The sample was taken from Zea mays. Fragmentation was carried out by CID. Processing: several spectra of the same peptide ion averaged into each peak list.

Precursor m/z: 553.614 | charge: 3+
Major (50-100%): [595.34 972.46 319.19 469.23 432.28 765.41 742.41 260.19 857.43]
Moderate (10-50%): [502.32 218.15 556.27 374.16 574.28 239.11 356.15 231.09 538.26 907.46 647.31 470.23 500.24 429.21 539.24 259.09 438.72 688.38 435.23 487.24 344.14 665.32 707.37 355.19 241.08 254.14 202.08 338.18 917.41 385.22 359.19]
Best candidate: NSATLSIDDFYLTAK
Confidence: 99%
Modifications: none
Calculated mass: 1657.8199 Da
Explained intensity: 58%
Backbone bonds with an ion: 11 of 14
Peaks accounted for:
- y_2, 218.15
- y_3, 319.19
- y_4, 432.28
- y_5, 595.34
- y_6, 742.41
- y_7, 857.43
- y_8, 972.46
- b_2, 202.08
- b_4, 374.16
- b_5, 487.24
- b_6, 574.28
- b_9, 917.41
- b_4-H2O, 356.15
- b_5-H2O, 469.23
- b_5-NH3, 470.23
- b_6-H2O, 556.27
- IDD internal, 344.14
- DFYL internal, 539.24